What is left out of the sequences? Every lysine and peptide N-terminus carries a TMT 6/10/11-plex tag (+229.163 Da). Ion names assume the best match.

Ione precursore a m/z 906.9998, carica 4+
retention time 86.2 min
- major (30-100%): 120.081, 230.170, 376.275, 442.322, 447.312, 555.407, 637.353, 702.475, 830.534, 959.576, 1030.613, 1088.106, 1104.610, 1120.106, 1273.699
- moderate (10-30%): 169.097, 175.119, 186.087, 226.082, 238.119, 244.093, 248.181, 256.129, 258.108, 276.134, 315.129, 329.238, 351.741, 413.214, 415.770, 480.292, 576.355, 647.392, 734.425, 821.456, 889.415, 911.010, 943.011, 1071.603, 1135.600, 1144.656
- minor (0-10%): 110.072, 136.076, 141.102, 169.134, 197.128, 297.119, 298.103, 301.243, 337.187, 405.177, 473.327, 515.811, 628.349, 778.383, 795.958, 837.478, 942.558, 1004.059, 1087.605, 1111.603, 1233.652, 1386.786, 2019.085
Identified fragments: y1 +K (376.275), y2 +A (447.312), y3 +E (576.355), y4 +A (647.392), y5 +S (734.425), y6 +S (821.456), y9 +PVS (1104.610), y10 +E (1233.652), y11++ +K (795.958), y13++ +FM(ox) (943.011), y17++ (1120.106), b1 +V (329.238), b2 +L (442.322), b3 +I (555.407), b4 +F (702.475), b5 +Q (830.534), b6 +E (959.576), b7 +A (1030.613), b8 +N (1144.656), b9 +E (1273.699), b10 +I (1386.786), y13-CH4SO++ (911.010), y17-CH4SO++ (1088.106), b6-NH3 (942.558), a1 (301.243), PA-CO internal (141.102), PA internal (169.097), PV-CO internal (169.134), AN internal (186.087), PV internal (197.128), NE-H2O internal (226.082), PAS-H2O internal (238.119), NE internal (244.093), PAS internal (256.129), QE internal (258.108), FQ internal (276.134), EAN-H2O internal (297.119), EAN internal (315.129), FQE internal (405.177), immonium F (120.081), whole tag (230.170)
Peptide call: VLIFQEANEIPASVFM(ox)KEPVSSSAEAK
Estimated confidence: 0.99
Also possible: n/a
Modifications: oxidation on M16 | Calculated mass: 3623.9729 Da | Mass error: -0.8 ppm | Bonds covered: 20 of 26 | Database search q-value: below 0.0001 | Taxon: Equus caballus

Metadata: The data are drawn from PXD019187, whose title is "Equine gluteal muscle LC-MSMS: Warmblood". Species: Equus caballus. Conditions of this sample: strain: Warmblood; material: gluteus medius muscle; mixed groups: myofibrillar myopathy and control horses in one TMT10 set; extract: RIPA buffer protein extract, tryptic peptides. The peptides come from proteins digested with trypsin. The instrument in this experiment was Q Exactive HF.